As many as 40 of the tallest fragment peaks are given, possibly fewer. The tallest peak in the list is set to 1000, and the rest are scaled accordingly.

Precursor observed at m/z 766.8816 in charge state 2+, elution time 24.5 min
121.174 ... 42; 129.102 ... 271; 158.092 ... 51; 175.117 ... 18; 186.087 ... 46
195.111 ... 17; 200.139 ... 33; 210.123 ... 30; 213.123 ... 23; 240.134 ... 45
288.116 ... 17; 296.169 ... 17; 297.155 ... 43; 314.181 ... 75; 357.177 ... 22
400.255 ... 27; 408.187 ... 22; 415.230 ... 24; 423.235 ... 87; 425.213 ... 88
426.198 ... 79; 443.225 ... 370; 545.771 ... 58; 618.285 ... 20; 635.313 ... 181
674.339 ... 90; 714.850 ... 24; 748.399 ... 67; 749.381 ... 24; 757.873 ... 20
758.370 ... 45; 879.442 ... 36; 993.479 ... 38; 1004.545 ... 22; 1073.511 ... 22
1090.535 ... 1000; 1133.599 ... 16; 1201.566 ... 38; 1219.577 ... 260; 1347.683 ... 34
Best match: NAKEPNMLPDTFR
ID confidence: secure
Mods: none
Molecular formula: C66H105N19O21S
Theoretical neutral mass: 1531.7453 Da
Precursor mass error: +2.2 ppm
Backbone bonds with an ion: 9 of 12
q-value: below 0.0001
From protein: Prepilin-type N-terminal cleavage/methylation domain-containing protein (Amuc_0563, B2UPC3)
Protein's organism: Akkermansia muciniphila
Observed mass: 1531.749 Da
Residues the ladder does not order: N1-A2, P9-D10, T11-F12
Assignments: 158.092 [a2], 175.117 [y1], 186.087 [b2], 200.139 [AK internal], 296.169 [b3-H2O], 297.155 [b3-NH3], 314.181 [b3], 415.230 [a4], 423.235 [y3], 425.213 [b4-H2O], 426.198 [b4-NH3], 443.225 [b4], 545.771 [y9++], 618.285 [y5-NH3], 635.313 [y5], 674.339 [y11++], 748.399 [y6], 757.873 [precursor-H2O++], 758.370 [precursor-NH3++], 879.442 [y7], 993.479 [y8], 1073.511 [y9-NH3], 1090.535 [y9], 1201.566 [y10-H2O], 1219.577 [y10], 1347.683 [y11]

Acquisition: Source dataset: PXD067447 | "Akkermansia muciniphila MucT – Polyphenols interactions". The sample was taken from Akkermansia muciniphila ATCC BAA-835. Experimental condition: strain: MucT (ATCC BAA-835); material: cells; medium: basal medium; treatment: vehicle control; time: 21 h. Peptides were produced with trypsin as the protease. Mass spectrometer: Orbitrap Exploris 480. Fragmentation method: HCD.